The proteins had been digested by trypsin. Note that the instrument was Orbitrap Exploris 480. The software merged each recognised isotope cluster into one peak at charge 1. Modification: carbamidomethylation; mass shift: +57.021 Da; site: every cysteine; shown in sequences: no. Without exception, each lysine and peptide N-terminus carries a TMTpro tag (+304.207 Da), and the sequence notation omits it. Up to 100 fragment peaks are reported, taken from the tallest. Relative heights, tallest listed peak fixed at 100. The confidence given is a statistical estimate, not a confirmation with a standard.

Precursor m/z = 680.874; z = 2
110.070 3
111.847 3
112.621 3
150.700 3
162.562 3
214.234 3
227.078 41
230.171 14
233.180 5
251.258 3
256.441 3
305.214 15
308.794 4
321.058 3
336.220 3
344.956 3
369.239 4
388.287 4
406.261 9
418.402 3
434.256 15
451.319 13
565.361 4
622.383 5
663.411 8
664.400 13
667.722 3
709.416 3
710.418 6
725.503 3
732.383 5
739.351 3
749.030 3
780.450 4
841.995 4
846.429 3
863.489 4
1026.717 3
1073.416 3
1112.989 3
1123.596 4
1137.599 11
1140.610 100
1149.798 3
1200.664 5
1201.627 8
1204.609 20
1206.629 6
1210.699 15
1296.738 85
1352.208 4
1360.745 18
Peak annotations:
305.21	tag ion
406.26	a1
434.26	b1
451.32	y1
565.36	y2
622.38	y3
709.42	y4
732.38	b5-CH4SO
780.45	y5
846.43	b6-CH4SO
863.49	y6-CH4SO
Best hit: EM[+15.9949]ASGNK, probability 85%; else something else, probability 15%
Modifications: oxidation on M2 | Monoisotopic mass: 1359.7313 Da | Share of listed intensity explained: 15% | Precursor neutral mass: 1359.733 Da | Residues whose order the peaks leave open: none